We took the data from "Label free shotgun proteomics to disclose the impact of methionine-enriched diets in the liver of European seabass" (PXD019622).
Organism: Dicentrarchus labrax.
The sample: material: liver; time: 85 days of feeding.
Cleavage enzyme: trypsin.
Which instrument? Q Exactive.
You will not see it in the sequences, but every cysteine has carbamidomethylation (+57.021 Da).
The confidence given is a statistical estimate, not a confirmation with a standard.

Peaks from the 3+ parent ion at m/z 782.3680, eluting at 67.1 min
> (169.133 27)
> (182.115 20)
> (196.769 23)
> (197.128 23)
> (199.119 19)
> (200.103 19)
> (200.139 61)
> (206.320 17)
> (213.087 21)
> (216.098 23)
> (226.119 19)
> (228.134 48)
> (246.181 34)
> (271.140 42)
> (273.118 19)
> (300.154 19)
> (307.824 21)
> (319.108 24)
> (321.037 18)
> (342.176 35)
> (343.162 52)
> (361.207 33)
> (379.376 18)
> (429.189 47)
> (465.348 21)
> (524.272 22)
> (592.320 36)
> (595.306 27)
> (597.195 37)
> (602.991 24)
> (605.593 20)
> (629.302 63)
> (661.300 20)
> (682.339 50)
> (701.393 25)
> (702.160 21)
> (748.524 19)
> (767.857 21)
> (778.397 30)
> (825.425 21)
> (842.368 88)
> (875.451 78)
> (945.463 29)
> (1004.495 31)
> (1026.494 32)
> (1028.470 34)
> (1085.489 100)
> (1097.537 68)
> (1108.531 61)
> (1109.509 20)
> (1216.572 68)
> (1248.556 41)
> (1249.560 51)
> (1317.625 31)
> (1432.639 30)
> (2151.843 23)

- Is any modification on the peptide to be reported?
  None to report.

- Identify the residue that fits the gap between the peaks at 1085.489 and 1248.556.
  For a gap of 163.067, the match is tyrosine (Y), with residue mass 163.063.

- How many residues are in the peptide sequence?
  Its length is 22 residues.

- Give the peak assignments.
  216.098 int(SGA), 246.181 y2, 273.118 int(GSGA), 319.108 int(CSA), 361.207 y3, 429.189 b3, 524.272 y4, 595.306 y5, 629.302 b5, 682.339 y6, 825.425 b7, 842.368 y7, 1026.494 b10, 1028.470 y9, 1085.489 y10, 1097.537 b11, 1248.556 y11, 1249.560 y11 isotope, 1317.625 b13

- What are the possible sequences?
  {"YQHLSPVGSGAYGSVCSAYDVK": "99%"}